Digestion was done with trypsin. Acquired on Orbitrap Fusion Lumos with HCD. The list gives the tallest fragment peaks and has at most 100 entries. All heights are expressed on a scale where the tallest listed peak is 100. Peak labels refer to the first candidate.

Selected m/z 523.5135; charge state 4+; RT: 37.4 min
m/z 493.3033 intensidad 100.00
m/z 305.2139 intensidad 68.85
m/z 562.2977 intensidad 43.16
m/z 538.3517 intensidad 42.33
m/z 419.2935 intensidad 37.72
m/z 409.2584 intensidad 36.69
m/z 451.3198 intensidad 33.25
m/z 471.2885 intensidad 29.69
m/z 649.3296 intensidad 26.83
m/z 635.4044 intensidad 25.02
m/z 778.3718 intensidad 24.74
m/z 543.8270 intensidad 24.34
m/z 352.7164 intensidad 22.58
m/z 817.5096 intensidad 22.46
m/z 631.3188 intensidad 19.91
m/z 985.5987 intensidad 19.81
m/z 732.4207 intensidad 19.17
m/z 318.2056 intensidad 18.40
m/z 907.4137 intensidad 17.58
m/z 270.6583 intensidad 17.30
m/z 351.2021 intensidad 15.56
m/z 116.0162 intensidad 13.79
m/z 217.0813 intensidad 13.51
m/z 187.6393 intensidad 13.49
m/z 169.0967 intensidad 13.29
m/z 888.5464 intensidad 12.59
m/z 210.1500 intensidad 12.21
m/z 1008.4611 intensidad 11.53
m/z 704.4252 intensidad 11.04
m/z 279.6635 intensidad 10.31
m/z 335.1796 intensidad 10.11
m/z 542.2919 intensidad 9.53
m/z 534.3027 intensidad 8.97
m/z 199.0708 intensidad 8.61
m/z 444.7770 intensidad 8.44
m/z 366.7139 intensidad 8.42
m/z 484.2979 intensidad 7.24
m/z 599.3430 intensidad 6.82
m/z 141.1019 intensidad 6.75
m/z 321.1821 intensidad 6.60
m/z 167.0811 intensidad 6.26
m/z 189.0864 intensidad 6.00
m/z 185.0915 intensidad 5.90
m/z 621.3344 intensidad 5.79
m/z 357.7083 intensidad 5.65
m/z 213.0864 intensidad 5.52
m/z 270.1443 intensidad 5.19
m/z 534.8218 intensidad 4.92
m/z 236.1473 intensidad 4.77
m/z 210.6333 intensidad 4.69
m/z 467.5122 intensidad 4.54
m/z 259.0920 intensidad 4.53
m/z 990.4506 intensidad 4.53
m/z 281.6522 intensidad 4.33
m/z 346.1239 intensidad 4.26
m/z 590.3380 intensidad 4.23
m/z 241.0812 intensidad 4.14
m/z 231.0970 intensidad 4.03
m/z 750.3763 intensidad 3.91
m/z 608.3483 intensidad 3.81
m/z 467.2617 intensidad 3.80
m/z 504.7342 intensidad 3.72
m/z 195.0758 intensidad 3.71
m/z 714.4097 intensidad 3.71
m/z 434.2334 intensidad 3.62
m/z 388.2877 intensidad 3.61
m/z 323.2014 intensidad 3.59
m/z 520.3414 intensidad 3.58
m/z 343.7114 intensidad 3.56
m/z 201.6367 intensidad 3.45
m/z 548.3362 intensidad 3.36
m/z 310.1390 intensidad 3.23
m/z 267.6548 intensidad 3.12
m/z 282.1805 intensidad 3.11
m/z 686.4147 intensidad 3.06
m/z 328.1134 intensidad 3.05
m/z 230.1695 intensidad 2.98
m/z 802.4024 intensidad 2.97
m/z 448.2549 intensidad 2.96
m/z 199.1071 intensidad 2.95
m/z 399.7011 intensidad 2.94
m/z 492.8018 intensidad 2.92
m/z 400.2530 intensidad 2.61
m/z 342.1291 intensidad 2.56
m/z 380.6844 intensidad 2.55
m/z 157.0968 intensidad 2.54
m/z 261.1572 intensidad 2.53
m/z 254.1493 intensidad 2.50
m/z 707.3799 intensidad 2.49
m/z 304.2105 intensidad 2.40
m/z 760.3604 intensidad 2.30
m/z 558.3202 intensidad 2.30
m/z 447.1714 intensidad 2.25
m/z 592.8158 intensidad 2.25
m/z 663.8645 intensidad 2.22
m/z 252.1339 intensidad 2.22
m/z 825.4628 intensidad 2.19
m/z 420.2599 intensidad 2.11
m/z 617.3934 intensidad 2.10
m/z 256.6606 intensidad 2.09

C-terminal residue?
K = lysine.

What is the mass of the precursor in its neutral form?
2090.025 Da, which is the difference m/z − 1.00728 multiplied by 4.

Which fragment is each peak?
PA-CO internal (141.1019), PS-CO internal (157.0968), PS-H2O internal (167.0811), PA internal (169.0967), PS internal (185.0915), SE-CO internal (189.0864), SE-H2O internal (199.0708), TP internal (199.1071), ET-H2O internal (213.0864), SE internal (217.0813), ET internal (231.0970), EE-H2O internal (241.0812), TPA-H2O internal (252.1339), EE internal (259.0920), TPA internal (270.1443), PAI internal (282.1805), cleaved tag (305.2139), y3++ (318.2056), SEE-H2O internal (328.1134), SEE internal (346.1239), y4-H3PO4++ (352.7164), y5-H3PO4++ (409.2584), y6-H3PO4++ (444.7770), SEET internal (447.1714), y1+ (451.3198), y7-H3PO4++ (493.3033), y2-H2O+ (520.3414), a2+ (534.3027), y2+ (538.3517), y7++ (542.2919), y8-H3PO4++ (543.8270), b2+ (562.2977), y8++ (592.8158), y9-H3PO4++ (608.3483), y3-H2O+ (617.3934), a3+ (621.3344), b3-H2O+ (631.3188), y3+ (635.4044), b3+ (649.3296), y4-H3PO4+ (704.4252), a4+ (750.3763), b4-H2O+ (760.3604), b4+ (778.3718), y4+ (802.4024), y5-H3PO4+ (817.5096), y6-H3PO4+ (888.5464), b5+ (907.4137), y7-H3PO4+ (985.5987), b6-H2O+ (990.4506), b6+ (1008.4611)

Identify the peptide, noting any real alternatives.
[TMTpro]-PC[Carbamidomethyl]SEETPAIS[Phospho]PSK[TMTpro] [secure, 99%]

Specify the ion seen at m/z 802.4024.
That's y4+ at m/z 802.4024, in other words the last 4 residues (SPSK), charge 1+.

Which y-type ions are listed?
y1, y2, y3, y4, y7 and y8.

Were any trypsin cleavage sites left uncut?
The peptide contains none.

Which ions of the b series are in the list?
b2, b3, b4, b5 and b6.